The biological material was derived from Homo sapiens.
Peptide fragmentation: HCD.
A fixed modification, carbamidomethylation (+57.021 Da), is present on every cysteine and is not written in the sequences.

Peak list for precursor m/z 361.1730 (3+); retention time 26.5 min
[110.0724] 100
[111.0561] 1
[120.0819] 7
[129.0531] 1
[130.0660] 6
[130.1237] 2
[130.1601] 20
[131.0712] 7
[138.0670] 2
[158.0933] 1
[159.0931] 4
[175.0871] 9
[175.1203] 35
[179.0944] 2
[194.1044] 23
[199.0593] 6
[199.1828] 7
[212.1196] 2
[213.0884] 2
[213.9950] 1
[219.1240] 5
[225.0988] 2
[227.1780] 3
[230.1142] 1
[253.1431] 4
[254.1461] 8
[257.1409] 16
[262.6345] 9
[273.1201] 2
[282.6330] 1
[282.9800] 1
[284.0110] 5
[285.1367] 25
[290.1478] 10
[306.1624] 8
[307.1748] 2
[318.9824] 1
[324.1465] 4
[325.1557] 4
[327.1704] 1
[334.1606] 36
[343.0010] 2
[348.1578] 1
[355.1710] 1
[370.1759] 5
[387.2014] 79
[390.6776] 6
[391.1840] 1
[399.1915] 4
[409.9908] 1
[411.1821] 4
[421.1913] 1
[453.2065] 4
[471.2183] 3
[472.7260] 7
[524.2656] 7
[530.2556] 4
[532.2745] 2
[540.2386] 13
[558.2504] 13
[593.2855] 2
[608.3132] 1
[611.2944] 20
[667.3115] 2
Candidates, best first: {"HFWSHPDR": "99%"}
Chemical formula: C50H64N16O12
Precursor error: +7.6 ppm
Bond coverage: 7 of 7
Organism: Homo sapiens
Precursor neutral mass: 1080.497 Da
Order not shown by the fragments: none
Fragment matches:
* 110.0724 = immonium H
* 120.0819 = immonium F
* 158.0933 = y1-NH3
* 159.0931 = immonium W
* 175.1203 = y1
* 194.1044 = y3 2+
* 213.0884 = PD internal
* 225.0988 = SH internal
* 257.1409 = a2
* 262.6345 = y4 2+
* 273.1201 = y2-NH3
* 285.1367 = b2
* 290.1478 = y2
* 348.1578 = b5 2+
* 355.1710 = p-H2O 3+
* 370.1759 = y3-NH3
* 387.2014 = y3
* 390.6776 = y6-NH3 2+
* 399.1915 = y6 2+
* 411.1821 = WSH internal
* 421.1913 = FWS internal
* 453.2065 = b3-H2O
* 471.2183 = b3
* 472.7260 = y7 2+
* 524.2656 = y4
* 530.2556 = a4
* 540.2386 = b4-H2O
* 558.2504 = b4
* 593.2855 = y5-H2O
* 611.2944 = y5